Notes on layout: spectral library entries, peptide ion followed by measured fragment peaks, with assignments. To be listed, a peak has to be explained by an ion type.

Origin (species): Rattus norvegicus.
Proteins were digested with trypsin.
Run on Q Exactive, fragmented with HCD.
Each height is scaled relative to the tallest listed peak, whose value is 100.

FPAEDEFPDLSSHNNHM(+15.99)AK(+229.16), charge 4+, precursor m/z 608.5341
102.055[7] E immonium
110.071[29] H immonium
120.081[100] F immonium
141.102[16] internal PA-CO
169.097[17] internal PA
185.092[7] internal PD-CO
201.087[7] internal AE
213.087[26] internal PD
217.133[10] a(2)
230.170[14] whole tag
245.076[16] internal ED
245.128[10] b(2)
298.139[16] internal PAE
316.113[8] internal AED
376.275[19] y(1)
413.166[20] internal PAED
447.312[32] y(2)
530.349[25] y(3)-CH4SO
542.208[11] internal PAEDE
560.297[8] y(8)-CH4SO 2+
576.339[31] y(3)-H2O
592.294[7] y(8) 2+
594.348[10] y(3)
603.812[18] y(9)-CH4SO 2+
635.811[10] y(9) 2+
661.281[8] a(6)
667.408[9] y(4)-CH4SO
689.277[14] b(6)
717.865[10] y(11)-CH4SO 2+
749.863[7] y(11) 2+
766.393[23] y(12)-CH4SO 2+
781.450[9] y(5)-CH4SO
798.392[13] y(12) 2+
895.494[7] y(6)-CH4SO
Est. probability: 98%